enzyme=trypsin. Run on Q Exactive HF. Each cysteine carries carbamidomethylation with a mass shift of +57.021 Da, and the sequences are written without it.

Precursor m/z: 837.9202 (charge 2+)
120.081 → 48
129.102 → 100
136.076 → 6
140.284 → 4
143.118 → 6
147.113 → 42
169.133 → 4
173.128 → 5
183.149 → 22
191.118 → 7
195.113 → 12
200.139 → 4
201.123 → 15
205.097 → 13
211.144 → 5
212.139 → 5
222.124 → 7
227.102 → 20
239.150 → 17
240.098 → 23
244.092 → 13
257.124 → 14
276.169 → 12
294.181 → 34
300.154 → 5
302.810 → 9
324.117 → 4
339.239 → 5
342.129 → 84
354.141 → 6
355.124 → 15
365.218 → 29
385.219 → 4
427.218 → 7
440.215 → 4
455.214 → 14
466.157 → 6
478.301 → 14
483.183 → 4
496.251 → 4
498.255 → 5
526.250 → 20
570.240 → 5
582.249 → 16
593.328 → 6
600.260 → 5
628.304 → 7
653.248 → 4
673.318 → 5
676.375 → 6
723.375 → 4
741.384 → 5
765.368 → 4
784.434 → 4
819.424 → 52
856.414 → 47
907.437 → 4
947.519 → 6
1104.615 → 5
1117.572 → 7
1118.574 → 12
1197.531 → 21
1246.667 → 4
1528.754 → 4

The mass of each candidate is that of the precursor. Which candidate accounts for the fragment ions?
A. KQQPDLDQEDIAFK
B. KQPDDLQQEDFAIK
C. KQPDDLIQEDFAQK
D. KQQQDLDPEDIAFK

(D)

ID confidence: very strong
Identified fragments:
* 120.08 = imm(F)
* 129.10 = y1-H2O+
* 147.11 = y1+
* 239.15 = b2-H2O+
* 276.17 = y2-H2O+
* 294.18 = y2+
* 300.15 = int(DIA)
* 324.12 = int(DPE-H2O)
* 342.13 = int(DPE)
* 365.22 = y3+
* 385.22 = b3+
* 455.21 = int(LDPE)
* 478.30 = y4+
* 496.25 = b4-NH3+
* 526.25 = int(PEDIA)
* 593.33 = y5+
* 628.30 = b5+
* 673.32 = int(PEDIAF)
* 723.38 = b6-H2O+
* 741.38 = b6+
* 819.42 = y7+
* 856.41 = b7+
* 1197.53 = b10+